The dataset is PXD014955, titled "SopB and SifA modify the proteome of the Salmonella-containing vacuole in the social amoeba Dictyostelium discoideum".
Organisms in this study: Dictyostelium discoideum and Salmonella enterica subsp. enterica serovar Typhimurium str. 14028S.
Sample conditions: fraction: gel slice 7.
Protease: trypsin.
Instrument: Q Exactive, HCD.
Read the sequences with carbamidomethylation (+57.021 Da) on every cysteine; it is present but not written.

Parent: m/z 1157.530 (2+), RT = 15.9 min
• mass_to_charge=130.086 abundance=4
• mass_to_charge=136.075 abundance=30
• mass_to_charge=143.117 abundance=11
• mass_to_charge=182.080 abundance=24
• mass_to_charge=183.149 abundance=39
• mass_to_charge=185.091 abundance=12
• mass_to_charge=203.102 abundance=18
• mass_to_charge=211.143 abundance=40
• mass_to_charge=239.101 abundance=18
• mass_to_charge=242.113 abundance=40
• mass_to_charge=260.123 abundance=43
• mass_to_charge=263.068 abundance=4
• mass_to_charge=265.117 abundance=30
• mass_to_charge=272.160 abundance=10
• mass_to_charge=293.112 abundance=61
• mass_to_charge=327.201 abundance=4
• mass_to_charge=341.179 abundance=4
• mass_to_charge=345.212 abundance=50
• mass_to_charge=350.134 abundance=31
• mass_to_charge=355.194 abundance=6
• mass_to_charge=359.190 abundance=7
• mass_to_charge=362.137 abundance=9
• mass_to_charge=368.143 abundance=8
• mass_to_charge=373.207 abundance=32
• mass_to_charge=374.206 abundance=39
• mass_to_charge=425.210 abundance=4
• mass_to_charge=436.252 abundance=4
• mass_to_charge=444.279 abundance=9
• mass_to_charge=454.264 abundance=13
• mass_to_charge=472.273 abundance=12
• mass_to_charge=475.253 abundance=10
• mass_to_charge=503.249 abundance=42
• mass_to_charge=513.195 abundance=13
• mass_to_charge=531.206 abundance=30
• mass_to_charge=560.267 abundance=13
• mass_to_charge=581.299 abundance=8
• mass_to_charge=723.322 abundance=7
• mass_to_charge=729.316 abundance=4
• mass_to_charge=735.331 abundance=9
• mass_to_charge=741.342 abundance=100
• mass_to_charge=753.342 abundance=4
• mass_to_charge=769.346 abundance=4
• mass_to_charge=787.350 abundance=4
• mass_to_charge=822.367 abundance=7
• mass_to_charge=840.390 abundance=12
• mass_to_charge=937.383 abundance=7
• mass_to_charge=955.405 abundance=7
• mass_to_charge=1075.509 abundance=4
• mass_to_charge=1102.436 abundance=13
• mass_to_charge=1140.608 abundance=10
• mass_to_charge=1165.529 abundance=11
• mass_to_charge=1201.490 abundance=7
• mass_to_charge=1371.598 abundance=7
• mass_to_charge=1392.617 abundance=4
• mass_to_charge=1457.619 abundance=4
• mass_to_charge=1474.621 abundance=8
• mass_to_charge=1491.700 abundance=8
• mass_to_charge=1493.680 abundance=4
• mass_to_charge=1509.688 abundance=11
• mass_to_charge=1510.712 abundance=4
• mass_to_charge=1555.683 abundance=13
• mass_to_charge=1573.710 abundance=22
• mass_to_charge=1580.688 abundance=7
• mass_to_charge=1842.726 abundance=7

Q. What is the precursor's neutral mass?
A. 2313.045 Da; that is (m/z − 1.00728) times 2.

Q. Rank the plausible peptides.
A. TTGIVM(+15.99)DSGDGVSHTVPIYEGY
Match confidence: confident, 99%

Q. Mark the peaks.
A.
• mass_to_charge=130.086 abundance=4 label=?
• mass_to_charge=136.075 abundance=30 label=immonium Y
• mass_to_charge=143.117 abundance=11 label=?
• mass_to_charge=182.080 abundance=24 label=y1
• mass_to_charge=183.149 abundance=39 label=int(PI-CO)
• mass_to_charge=185.091 abundance=12 label=b2-H2O
• mass_to_charge=203.102 abundance=18 label=b2
• mass_to_charge=211.143 abundance=40 label=int(PI)
• mass_to_charge=239.101 abundance=18 label=y2
• mass_to_charge=242.113 abundance=40 label=b3-H2O
• mass_to_charge=260.123 abundance=43 label=b3
• mass_to_charge=263.068 abundance=4 label=int(M(+15.99)D)
• mass_to_charge=265.117 abundance=30 label=int(YE-CO)
• mass_to_charge=272.160 abundance=10 label=int(TGI)
• mass_to_charge=293.112 abundance=61 label=int(YE)
• mass_to_charge=327.201 abundance=4 label=?
• mass_to_charge=341.179 abundance=4 label=?
• mass_to_charge=345.212 abundance=50 label=a4
• mass_to_charge=350.134 abundance=31 label=y3-H2O
• mass_to_charge=355.194 abundance=6 label=b4-H2O
• mass_to_charge=359.190 abundance=7 label=?
• mass_to_charge=362.137 abundance=9 label=int(VM(+15.99)D)
• mass_to_charge=368.143 abundance=8 label=y3
• mass_to_charge=373.207 abundance=32 label=b4
• mass_to_charge=374.206 abundance=39 label=int(PIY)
• mass_to_charge=425.210 abundance=4 label=int(VSHT)
• mass_to_charge=436.252 abundance=4 label=?
• mass_to_charge=444.279 abundance=9 label=a5
• mass_to_charge=454.264 abundance=13 label=b5-H2O
• mass_to_charge=472.273 abundance=12 label=b5
• mass_to_charge=475.253 abundance=10 label=?
• mass_to_charge=503.249 abundance=42 label=int(PIYE)
• mass_to_charge=513.195 abundance=13 label=y4-H2O
• mass_to_charge=531.206 abundance=30 label=y4
• mass_to_charge=560.267 abundance=13 label=int(PIYEG)
• mass_to_charge=581.299 abundance=8 label=?
• mass_to_charge=723.322 abundance=7 label=?
• mass_to_charge=729.316 abundance=4 label=?
• mass_to_charge=735.331 abundance=9 label=?
• mass_to_charge=741.342 abundance=100 label=y6
• mass_to_charge=753.342 abundance=4 label=?
• mass_to_charge=769.346 abundance=4 label=?
• mass_to_charge=787.350 abundance=4 label=b16 2+
• mass_to_charge=822.367 abundance=7 label=?
• mass_to_charge=840.390 abundance=12 label=?
• mass_to_charge=937.383 abundance=7 label=?
• mass_to_charge=955.405 abundance=7 label=?
• mass_to_charge=1075.509 abundance=4 label=?
• mass_to_charge=1102.436 abundance=13 label=?
• mass_to_charge=1140.608 abundance=10 label=?
• mass_to_charge=1165.529 abundance=11 label=?
• mass_to_charge=1201.490 abundance=7 label=?
• mass_to_charge=1371.598 abundance=7 label=?
• mass_to_charge=1392.617 abundance=4 label=?
• mass_to_charge=1457.619 abundance=4 label=?
• mass_to_charge=1474.621 abundance=8 label=?
• mass_to_charge=1491.700 abundance=8 label=?
• mass_to_charge=1493.680 abundance=4 label=y14
• mass_to_charge=1509.688 abundance=11 label=?
• mass_to_charge=1510.712 abundance=4 label=?
• mass_to_charge=1555.683 abundance=13 label=?
• mass_to_charge=1573.710 abundance=22 label=b16
• mass_to_charge=1580.688 abundance=7 label=?
• mass_to_charge=1842.726 abundance=7 label=?

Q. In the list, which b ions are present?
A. b2, b3, b4, b5 and b16.

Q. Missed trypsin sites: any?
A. No missed cleavages.

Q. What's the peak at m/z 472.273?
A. The signal at m/z 472.273 corresponds to b5, namely the first 5 residues (TTGIV), charge 1+.